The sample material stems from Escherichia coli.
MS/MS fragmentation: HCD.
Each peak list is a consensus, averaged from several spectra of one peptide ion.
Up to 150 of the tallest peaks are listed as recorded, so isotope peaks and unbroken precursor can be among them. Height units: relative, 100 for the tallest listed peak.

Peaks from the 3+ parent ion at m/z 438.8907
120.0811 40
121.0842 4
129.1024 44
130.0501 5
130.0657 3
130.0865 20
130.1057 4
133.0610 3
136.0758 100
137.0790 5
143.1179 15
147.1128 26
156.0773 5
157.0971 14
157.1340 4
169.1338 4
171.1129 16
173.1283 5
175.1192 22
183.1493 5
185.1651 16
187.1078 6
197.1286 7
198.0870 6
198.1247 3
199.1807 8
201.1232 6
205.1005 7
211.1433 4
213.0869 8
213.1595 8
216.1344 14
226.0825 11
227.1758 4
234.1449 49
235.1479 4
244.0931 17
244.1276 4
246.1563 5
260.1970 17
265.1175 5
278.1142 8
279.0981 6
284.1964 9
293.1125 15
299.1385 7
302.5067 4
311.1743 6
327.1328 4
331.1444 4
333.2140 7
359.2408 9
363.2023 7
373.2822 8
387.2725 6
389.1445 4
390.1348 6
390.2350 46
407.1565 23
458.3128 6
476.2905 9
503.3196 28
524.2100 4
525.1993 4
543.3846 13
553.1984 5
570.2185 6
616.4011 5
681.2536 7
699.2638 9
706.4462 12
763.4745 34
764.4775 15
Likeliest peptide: QDYYEILGVSK [very strong]
Modifications: none
Chemical formula: C60H91N13O20
Calculated mass: 1313.6503 Da
Matched intensity: 61%
Bond coverage: 9 of 10
Source protein: Chaperone protein DnaJ (dnaJ, P08622)
Location: 4-14
Order not shown by the fragments: Q1-D2
Fragment annotation:
129.1024 → y(1)-H2O
130.0865 → y(1)-NH3
136.0758 → imm Y
137.0790 → imm Y isotope
143.1179 → internal LG-CO
147.1128 → y(1)
157.0971 → internal GV
171.1129 → internal LG
187.1078 → y(4)-NH3++
199.1807 → internal IL-CO
216.1344 → y(2)-H2O
226.0825 → b(2)-H2O
227.1758 → internal IL
234.1449 → y(2)
235.1479 → y(2) isotope
244.0931 → b(2)
244.1276 → internal GVS
265.1175 → internal YE-CO
279.0981 → internal DY
284.1964 → internal ILG
293.1125 → internal YE
299.1385 → internal YY-CO
327.1328 → internal YY
333.2140 → y(3)
389.1445 → b(3)-H2O
390.2350 → y(4)
407.1565 → b(3)
503.3196 → y(5)
553.1984 → b(4)-NH3
570.2185 → b(4)
616.4011 → y(6)
681.2536 → b(5)-H2O
699.2638 → b(5)